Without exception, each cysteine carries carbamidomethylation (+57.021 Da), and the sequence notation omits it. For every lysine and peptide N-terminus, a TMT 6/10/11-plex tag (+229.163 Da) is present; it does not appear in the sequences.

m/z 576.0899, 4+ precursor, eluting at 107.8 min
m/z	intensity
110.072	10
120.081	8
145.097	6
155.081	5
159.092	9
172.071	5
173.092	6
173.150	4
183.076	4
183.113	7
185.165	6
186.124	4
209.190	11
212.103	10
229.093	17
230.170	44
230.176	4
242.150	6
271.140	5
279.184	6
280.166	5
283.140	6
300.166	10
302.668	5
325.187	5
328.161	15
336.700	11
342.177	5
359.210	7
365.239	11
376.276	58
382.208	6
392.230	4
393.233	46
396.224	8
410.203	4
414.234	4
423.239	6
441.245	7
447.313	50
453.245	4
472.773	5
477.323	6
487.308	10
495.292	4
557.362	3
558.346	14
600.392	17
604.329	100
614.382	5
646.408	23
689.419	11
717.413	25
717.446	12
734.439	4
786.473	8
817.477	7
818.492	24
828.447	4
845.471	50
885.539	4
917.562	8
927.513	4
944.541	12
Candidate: YPNLQVIGGNVVTAAQAK
Confidence: high, 99%
Mods: only the fixed ones
Molecular formula: C98[13C]8H175N25[15N]2O29
Mass error: +2.0 ppm
Bonds covered: 11 of 17
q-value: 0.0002
Source protein: Inosine-5'-monophosphate dehydrogenase 2 (IMPDH2, P12268)
Position in protein: 294-311
Precursor neutral mass: 2300.330 Da
Order taken from the database: P2-N3, I7-V11, A15-Q16
Annotation:
y1 +K: 376.28
y2 +A: 447.31
y4 +AQ: 646.41
y5 +A: 717.45
y6 +T: 818.49
y7 +V: 917.56
b1 +Y: 393.23
b3 +PN: 604.33
b4 +L: 717.41
b5 +Q: 845.47
b6 +V: 944.54
y3-H2O: 557.36
y3-NH3: 558.35
b5-NH3: 828.45
b6-NH3: 927.51
a1: 365.24
a4: 689.42
a5: 817.48
internal TA-CO: 145.10
internal TA-H2O: 155.08
internal GN: 172.07
internal TA: 173.09
internal PN: 212.10
internal GGN: 229.09
internal LQ: 242.15
internal GNV: 271.14
internal PNL: 325.19
internal GGNV: 328.16
internal IGGN: 342.18
internal NVVT: 414.23
internal PNLQ: 453.25
whole tag: 230.17

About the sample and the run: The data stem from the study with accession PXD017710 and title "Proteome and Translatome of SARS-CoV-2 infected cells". Sample from Homo sapiens. Experimental condition: run type: fraction series; material: cells; fraction: 7. Proteolytic enzyme: trypsin. Note that the data were acquired on Q Exactive HF with HCD fragmentation.